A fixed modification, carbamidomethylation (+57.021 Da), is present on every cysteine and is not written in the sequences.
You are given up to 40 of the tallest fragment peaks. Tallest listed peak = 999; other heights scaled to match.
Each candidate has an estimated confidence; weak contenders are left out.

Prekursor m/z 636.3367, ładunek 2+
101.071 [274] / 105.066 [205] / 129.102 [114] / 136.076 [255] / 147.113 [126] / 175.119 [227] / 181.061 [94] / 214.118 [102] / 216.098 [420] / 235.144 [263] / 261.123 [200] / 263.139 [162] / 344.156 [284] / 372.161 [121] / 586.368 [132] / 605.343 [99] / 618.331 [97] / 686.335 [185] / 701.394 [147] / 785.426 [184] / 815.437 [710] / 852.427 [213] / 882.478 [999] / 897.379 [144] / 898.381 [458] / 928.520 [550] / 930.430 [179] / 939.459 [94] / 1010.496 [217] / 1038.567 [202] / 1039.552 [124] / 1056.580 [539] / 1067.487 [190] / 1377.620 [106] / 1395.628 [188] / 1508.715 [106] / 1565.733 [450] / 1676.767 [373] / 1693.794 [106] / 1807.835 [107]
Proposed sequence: SQQINDQALVR (99%)
Mass error: -3.2 ppm
Intensity explained: 37%
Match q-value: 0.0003
Measured neutral mass: 1270.659 Da
Annotation:
101.071 [274] "Imm-Q" / 105.066 [205] "unassigned" / 129.102 [114] "unassigned" / 136.076 [255] "unassigned" / 147.113 [126] "unassigned" / 175.119 [227] "y1" / 181.061 [94] "unassigned" / 214.118 [102] "unassigned" / 216.098 [420] "b2" / 235.144 [263] "unassigned" / 261.123 [200] "unassigned" / 263.139 [162] "unassigned" / 344.156 [284] "b3" / 372.161 [121] "unassigned" / 586.368 [132] "y5" / 605.343 [99] "unassigned" / 618.331 [97] "unassigned" / 686.335 [185] "unassigned" / 701.394 [147] "y6" / 785.426 [184] "unassigned" / 815.437 [710] "y7" / 852.427 [213] "unassigned" / 882.478 [999] "unassigned" / 897.379 [144] "unassigned" / 898.381 [458] "unassigned" / 928.520 [550] "y8" / 930.430 [179] "unassigned" / 939.459 [94] "unassigned" / 1010.496 [217] "unassigned" / 1038.567 [202] "y9-H2O" / 1039.552 [124] "y9-NH3" / 1056.580 [539] "y9" / 1067.487 [190] "unassigned" / 1377.620 [106] "unassigned" / 1395.628 [188] "unassigned" / 1508.715 [106] "unassigned" / 1565.733 [450] "unassigned" / 1676.767 [373] "unassigned" / 1693.794 [106] "unassigned" / 1807.835 [107] "unassigned"

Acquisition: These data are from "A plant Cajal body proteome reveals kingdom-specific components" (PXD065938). Sample origin: Nicotiana benthamiana. Conditions of this sample: material: leaf nuclear fractions and isolated Cajal bodies; extract: fluorescence-activated sorted nuclei and particles, crosslink reversed; method: label-free, Orbitrap Exploris 480, top20 HCD; pooled peak list. The proteins were cleaved with trypsin. Charge deconvolution was applied to those fragments whose charge was readable.